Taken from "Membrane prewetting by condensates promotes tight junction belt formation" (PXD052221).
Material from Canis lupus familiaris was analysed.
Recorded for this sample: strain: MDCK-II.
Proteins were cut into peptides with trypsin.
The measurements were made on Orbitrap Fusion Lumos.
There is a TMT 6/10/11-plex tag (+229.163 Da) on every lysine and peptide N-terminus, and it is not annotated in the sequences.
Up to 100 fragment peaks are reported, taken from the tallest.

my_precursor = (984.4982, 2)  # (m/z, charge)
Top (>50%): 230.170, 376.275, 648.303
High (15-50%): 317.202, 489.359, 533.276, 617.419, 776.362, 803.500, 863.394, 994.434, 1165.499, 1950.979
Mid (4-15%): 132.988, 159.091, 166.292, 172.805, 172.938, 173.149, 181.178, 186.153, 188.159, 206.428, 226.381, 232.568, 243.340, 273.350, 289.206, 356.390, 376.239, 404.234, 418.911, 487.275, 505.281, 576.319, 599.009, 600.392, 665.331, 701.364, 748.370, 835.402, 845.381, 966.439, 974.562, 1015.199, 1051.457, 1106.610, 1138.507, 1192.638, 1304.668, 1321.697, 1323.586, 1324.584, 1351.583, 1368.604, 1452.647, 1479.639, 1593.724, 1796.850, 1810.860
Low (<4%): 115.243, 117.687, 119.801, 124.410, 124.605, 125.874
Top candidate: SSEDQSMGNWQIK (99%)
PTMs: only the fixed ones; Molecular formula: C78[13C]8H136N20[15N]2O28S; Backbone bonds with an ion: 12 of 12; From protein: Prelamin-A/C (LMNA, A0A8C0TCD0); Species: Canis lupus; Observed mass: 1966.982 Da
Identified fragments: intact tag = 230.170; b4 = 648.303; y1 = 376.275; y2 = 489.359; b9 = 1165.499; b1 = 317.202; b6 = 863.394; y3 = 617.419; b3 = 533.276; b5 = 776.362; b7 = 994.434; y4 = 803.500; b2 = 404.234; W immonium = 159.091; b10 = 1351.583; b8 = 1051.457; y6 = 974.562; a3 = 505.281; b11 = 1479.639; a1 = 289.206; y3-NH3 = 600.392; b6-H2O = 845.381; y8 = 1192.638; a7 = 966.439; a2 = 376.239; a5 = 748.370; a6 = 835.402; a10 = 1323.586